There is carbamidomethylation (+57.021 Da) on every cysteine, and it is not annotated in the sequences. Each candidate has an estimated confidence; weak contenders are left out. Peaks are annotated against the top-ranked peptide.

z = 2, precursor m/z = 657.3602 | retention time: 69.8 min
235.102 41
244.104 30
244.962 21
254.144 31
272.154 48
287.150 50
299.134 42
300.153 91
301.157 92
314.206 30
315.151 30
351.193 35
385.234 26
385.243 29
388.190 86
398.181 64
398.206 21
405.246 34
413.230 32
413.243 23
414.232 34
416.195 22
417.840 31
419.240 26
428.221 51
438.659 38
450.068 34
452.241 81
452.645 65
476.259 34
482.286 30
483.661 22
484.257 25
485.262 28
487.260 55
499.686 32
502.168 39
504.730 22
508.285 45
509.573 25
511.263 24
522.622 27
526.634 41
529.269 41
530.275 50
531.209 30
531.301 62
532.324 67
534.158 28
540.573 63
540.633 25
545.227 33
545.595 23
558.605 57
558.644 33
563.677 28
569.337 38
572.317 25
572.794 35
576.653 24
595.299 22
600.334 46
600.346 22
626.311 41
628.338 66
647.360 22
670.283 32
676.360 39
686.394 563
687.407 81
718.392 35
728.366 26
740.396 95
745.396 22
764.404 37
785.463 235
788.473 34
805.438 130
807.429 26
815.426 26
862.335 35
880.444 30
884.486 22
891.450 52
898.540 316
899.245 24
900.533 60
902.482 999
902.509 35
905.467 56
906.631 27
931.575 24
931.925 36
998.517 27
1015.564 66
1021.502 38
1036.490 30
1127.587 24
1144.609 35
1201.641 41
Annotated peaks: 398.181 [b4-H2O] | 416.195 [b4] | 419.240 [y3] | 428.221 [int(AGWI)] | 476.259 [y4] | 511.263 [b5-H2O] | 529.269 [b5] | 572.317 [y5-NH3] | 600.346 [a6] | 628.338 [b6] | 686.394 [y6] | 785.463 [y7] | 898.540 [y8]
Matches:
#1 TAGWIVPIGMLR (60%)

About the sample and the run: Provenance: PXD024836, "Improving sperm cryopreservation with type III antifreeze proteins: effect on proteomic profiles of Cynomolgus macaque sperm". Sample conditions: organism: Macaca fascicularis; material: sperm. The digestion used trypsin. The spectra were recorded on timsTOF Pro.